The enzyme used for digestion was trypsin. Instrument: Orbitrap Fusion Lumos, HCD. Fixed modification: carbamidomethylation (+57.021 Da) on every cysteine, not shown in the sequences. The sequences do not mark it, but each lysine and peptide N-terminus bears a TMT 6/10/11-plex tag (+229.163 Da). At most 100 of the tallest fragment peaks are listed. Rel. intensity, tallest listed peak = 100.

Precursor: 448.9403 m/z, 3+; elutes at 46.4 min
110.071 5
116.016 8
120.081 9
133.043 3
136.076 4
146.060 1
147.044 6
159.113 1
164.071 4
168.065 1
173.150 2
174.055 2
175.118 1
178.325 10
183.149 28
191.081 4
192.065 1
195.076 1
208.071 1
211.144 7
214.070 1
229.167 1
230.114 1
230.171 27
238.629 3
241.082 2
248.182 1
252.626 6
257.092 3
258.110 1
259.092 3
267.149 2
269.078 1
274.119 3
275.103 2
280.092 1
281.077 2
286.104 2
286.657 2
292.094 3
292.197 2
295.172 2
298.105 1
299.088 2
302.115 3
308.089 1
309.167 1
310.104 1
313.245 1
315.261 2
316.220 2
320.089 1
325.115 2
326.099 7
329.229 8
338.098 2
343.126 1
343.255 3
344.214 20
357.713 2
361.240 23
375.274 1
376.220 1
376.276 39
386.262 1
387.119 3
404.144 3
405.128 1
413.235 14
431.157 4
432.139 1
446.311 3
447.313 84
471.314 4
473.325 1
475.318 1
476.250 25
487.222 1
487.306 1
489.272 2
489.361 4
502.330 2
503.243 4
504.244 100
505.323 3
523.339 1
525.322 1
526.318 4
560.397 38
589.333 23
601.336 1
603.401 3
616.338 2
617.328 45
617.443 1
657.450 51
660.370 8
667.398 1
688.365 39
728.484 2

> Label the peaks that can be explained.
376.276,y1
447.313,y2
560.397,y3
657.450,y4
329.229,y4++
728.484,y5
344.214,b1
504.244,b2
617.328,b3
688.365,b4
487.222,b2-NH3
316.220,a1
476.250,a2
589.333,a3
660.370,a4
183.149,internal-PL-CO
211.144,internal-PL
133.043,imm C(cam)
230.171,intact tag

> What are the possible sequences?
NCLAPLAK (99%)

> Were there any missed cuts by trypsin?
None were missed.